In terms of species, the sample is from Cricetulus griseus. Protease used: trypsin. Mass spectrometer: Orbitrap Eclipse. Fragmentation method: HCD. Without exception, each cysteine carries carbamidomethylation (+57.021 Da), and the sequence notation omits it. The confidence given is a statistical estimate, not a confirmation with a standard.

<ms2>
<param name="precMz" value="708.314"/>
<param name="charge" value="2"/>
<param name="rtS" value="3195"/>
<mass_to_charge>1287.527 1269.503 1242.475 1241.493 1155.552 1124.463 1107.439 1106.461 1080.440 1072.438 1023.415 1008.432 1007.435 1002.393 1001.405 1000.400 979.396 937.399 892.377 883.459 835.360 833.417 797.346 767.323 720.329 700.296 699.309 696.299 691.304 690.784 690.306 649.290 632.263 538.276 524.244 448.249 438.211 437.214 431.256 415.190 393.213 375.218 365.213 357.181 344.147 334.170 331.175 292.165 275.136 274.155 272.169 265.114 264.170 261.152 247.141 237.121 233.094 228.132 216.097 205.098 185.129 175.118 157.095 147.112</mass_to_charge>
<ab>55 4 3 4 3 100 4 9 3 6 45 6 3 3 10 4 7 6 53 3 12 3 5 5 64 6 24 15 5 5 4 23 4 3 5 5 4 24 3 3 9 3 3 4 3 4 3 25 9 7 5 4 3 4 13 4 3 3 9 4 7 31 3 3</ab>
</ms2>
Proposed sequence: KYTMGDAPDFDR (confidence 99%)
Modified residues: none
Chemical formula: C61H90N16O21S
Share of listed intensity explained: 74%
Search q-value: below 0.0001
Order taken from the database: P8-D9, F10-D11
Peaks accounted for: y1 (175.118); int. TM-CO (205.098); int. TM (233.094); a2 (264.170); b2-H2O (274.155); b2-NH3 (275.136); b2 (292.165); a3 (365.213); b3 (393.213); y3 (437.214); y5-NH3 (632.263); y5 (649.290); b6 (696.299); precursor-H2O(2+) (699.309); y6 (720.329); y7 (835.360); y8 (892.377); y9 (1023.415); y10-H2O (1106.461); y10-NH3 (1107.439); y10 (1124.463); y11-H2O (1269.503); y11 (1287.527)